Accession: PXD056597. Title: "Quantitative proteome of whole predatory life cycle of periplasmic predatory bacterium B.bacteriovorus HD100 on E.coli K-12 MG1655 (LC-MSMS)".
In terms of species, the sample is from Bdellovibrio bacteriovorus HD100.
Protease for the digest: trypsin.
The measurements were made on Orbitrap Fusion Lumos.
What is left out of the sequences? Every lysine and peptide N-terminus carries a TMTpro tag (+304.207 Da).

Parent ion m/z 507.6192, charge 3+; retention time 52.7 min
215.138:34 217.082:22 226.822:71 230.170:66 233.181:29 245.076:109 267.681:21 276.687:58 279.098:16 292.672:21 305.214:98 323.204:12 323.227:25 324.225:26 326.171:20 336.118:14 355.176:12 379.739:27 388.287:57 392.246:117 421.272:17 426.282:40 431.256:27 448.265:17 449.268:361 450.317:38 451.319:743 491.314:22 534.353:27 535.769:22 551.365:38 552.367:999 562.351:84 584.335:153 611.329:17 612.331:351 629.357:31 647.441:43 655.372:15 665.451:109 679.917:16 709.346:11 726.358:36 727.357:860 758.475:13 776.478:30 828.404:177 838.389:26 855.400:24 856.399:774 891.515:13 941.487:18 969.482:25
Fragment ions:
mz,ion
451.32,y1
552.37,y2
276.69,y2 2+
665.45,y3
392.25,b1
449.27,b2
612.33,b3
727.36,b4
856.40,b5
969.48,b6
534.35,y2-H2O
267.68,y2-H2O 2+
647.44,y3-H2O
324.23,y3-H2O 2+
776.48,y4-H2O
891.52,y5-H2O
431.26,b2-H2O
709.35,b4-H2O
838.39,b5-H2O
421.27,a2
584.34,a3
828.40,a5
941.49,a6
215.14,internal LT
217.08,internal DE-CO
245.08,internal DE
279.10,internal YD
336.12,internal GYD
305.21,cleaved tag
Best hit: SGYDELTK
Match confidence: 99%
Not ruled out: none close
Mods: only the fixed ones
Formula: C55[13C]14H111N11[15N]4O22
Calculated mass: 1519.8379 Da
Mass error: -1.4 ppm
Share of listed intensity explained: 88%
Bond coverage: 7 of 7
Protein: cytochrome-c oxidase (fixN, Q6MK05)
Organism: Bdellovibrio bacteriovorus
Measured neutral mass: 1519.836 Da